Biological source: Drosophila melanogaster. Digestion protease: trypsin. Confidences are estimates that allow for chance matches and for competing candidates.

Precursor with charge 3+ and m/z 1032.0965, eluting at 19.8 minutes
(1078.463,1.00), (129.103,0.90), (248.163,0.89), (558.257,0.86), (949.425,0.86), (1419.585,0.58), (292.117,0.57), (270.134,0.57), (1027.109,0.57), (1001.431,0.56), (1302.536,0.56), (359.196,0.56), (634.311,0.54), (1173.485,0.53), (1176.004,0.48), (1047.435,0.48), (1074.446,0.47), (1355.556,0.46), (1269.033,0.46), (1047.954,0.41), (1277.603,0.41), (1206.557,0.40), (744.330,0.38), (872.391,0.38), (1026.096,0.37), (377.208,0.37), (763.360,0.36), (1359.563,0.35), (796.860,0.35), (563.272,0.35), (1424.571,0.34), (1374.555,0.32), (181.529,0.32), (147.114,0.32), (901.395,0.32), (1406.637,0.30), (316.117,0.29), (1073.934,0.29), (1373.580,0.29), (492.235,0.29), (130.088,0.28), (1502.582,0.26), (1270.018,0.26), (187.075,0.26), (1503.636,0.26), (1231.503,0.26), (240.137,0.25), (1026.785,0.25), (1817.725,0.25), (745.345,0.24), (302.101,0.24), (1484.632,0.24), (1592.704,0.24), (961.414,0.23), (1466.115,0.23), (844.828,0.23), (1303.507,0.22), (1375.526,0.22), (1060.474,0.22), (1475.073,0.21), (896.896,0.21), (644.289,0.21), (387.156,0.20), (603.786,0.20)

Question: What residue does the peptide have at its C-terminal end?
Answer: The residue is lysine (K).

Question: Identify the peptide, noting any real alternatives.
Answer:
  KEGAGDGEGAEGDEAEGEEAKEGEEAADETK: high, 99%

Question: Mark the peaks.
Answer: 1078.463 [y10] | 129.103 [y1-H2O] | 248.163 [y2] | 558.257 [b6] | 949.425 [y9] | 1001.431 [b11] | 1302.536 [b14] | 359.196 [y3-H2O] | 634.311 [y6] | 1173.485 [b13] | 1176.004 [y23(2+)] | 1047.435 [y20(2+)] | 1355.556 [b15-H2O] | 1269.033 [y25(2+)] | 1277.603 [y12] | 1206.557 [y11] | 744.330 [b8] | 872.391 [b10] | 1026.096 [precursor-H2O(3+)] | 377.208 [y3] | 763.360 [y7] | 1359.563 [b28(2+)] | 796.860 [y15(2+)] | 563.272 [y5] | 147.114 [y1] | 1406.637 [y13] | 316.117 [int DEA] | 1373.580 [b15] | 492.235 [y4] | 130.088 [y1-NH3] | 1502.582 [b16] | 187.075 [int EG] | 1231.503 [y24-H2O(2+)] | 240.137 [b2-H2O] | 1817.725 [b19] | 745.345 [y7-H2O] | 302.101 [int DGE] | 1592.704 [y15] | 961.414 [y18(2+)] | 1466.115 [b30-NH3(2+)] | 844.828 [b18(2+)] | 1060.474 [y10-H2O] | 1475.073 [y30-NH3(2+)] | 896.896 [y17(2+)] | 387.156 [int EGAE] | 603.786 [y11(2+)]

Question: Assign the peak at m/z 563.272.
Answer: Identity of m/z 563.272: y5 - the last 5 residues (ADETK), charge 1+.

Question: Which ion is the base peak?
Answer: m/z 1078.463 is identified as y10, representing the last 10 residues (EGEEAADETK), charge 1+.